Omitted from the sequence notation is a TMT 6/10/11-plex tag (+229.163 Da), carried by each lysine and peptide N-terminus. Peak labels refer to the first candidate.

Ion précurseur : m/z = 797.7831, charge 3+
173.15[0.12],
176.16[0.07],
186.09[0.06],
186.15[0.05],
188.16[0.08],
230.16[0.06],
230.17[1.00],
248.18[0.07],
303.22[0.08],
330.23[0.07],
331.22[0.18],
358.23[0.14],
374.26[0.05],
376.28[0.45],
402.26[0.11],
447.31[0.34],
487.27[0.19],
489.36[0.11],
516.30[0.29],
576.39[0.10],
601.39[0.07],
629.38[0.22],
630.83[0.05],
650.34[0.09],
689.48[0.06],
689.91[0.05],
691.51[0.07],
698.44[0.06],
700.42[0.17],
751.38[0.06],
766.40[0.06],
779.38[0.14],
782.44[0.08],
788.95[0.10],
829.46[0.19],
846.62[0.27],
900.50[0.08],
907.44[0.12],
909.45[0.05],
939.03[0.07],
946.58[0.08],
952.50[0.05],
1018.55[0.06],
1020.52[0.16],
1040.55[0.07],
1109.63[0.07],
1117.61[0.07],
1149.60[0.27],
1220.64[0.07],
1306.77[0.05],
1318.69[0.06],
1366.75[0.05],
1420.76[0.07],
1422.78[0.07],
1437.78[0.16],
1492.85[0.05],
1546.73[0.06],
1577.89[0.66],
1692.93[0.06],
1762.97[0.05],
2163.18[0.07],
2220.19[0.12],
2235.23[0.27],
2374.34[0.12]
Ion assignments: 230.17 tag ion, 303.22 a1+, 331.22 b1+, 374.26 a2+, 376.28 y1+, 402.26 b2+, 489.36 y2+, 516.30 b3+, 601.39 a4+, 629.38 b4+, 700.42 b5+, 829.46 b6+, 846.62 y3+, 900.50 b7+, 1306.77 y7+, 1762.97 y12+
Best match: TANLAEANASEEDKIK, confident, 99%
Modifications: only the fixed ones | Elemental formula: C94[13C]12H178N23[15N]3O35 | Calculated monoisotopic mass: 2390.3262 Da | Precursor mass error: +0.6 ppm | Matched intensity: 40% | Backbone bonds with an ion: 11 of 15 | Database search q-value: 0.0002 | Protein match: E3 ubiquitin-protein ligase RBBP6 (RBBP6, A0A8C0P358) | Protein's organism: Canis lupus | Precursor neutral mass: 2390.327 Da | Residues the ladder does not order: N8-A9, S10-D13

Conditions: Sample: Canis lupus familiaris. Experimental condition: strain: MDCK-II. Proteolytic enzyme: trypsin. Tandem mass spectra were obtained on Orbitrap Fusion Lumos.